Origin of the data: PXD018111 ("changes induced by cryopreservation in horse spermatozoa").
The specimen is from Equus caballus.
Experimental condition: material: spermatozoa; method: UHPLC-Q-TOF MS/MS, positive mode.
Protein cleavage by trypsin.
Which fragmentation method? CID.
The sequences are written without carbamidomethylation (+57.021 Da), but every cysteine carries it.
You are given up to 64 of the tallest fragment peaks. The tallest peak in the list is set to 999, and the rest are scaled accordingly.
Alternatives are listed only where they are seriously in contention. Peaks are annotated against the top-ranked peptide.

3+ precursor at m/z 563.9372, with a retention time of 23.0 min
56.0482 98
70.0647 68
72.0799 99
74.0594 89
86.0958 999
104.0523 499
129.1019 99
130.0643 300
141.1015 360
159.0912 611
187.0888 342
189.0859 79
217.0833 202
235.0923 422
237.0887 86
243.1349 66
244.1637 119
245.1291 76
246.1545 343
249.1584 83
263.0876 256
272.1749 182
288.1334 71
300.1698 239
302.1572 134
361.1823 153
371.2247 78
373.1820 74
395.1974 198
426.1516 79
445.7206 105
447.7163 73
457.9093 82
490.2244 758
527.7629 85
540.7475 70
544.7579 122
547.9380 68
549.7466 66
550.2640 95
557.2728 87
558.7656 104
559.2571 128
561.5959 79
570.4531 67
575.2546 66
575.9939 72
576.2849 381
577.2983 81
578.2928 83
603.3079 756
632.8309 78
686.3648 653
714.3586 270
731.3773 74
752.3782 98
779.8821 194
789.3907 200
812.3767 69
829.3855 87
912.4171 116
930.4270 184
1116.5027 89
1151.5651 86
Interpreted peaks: {"y1 2+ +K": 74.0594, "y6": 731.3773, "y8 2+ +HW": 527.7629, "y9 +P": 1151.5651, "y9 2+": 576.2849, "y10 2+ +I": 632.8309, "y11 2+ +Y": 714.3586, "y12 2+ +M": 779.8821, "b2 +MM": 263.0876, "b3 +Y": 426.1516, "y1-H2O": 129.1019, "a2": 235.0923, "immonium P": 70.0647, "immonium L/I": 86.0958, "immonium M": 104.0523, "immonium W": 159.0912}
Top hit: MMYIPHWINPEMK (near certain, 99%)
Mass error: +1.2 ppm; Intensity explained: 35%; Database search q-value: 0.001; Organism: Equus caballus; Observed mass: 1688.790 Da; Order not fixed by the main ion series: H6-W7, I8-M12